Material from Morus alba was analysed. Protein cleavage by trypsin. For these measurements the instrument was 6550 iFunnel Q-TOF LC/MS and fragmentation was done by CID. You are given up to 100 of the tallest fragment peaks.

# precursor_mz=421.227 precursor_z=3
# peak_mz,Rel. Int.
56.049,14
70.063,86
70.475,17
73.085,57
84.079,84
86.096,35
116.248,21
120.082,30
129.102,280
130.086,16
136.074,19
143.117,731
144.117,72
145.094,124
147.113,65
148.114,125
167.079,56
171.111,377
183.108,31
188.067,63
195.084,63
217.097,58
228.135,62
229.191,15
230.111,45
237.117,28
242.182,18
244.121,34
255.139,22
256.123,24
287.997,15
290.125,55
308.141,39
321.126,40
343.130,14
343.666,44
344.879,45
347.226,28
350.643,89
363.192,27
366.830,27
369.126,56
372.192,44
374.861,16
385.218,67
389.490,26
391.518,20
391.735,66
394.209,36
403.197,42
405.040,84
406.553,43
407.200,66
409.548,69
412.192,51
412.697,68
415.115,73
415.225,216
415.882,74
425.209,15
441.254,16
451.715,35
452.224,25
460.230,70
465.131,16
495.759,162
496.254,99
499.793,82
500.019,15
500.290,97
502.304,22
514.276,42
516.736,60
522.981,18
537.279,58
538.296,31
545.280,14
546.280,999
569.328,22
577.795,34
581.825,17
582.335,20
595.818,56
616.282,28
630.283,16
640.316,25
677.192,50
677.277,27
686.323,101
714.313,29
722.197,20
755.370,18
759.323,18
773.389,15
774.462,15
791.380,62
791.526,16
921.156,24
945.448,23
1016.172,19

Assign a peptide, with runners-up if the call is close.
AVTAKDEAELSK [confident, 99%]

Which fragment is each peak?
147.113 is y1+; 347.226 is y3+; 791.380 is y7+; 495.759 is y9++; 546.280 is y10++; 595.818 is y11++; 171.111 is b2+; 129.102 is y1-H2O+; 130.086 is y1-NH3+; 537.279 is y10-H2O++; 143.117 is a2+; 415.225 is p-H2O+++; 86.096 is Imm-L/I

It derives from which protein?
Glucosidase 2 subunit beta (L484_005066, W9RVQ3, Morus notabilis), residues 163 to 174.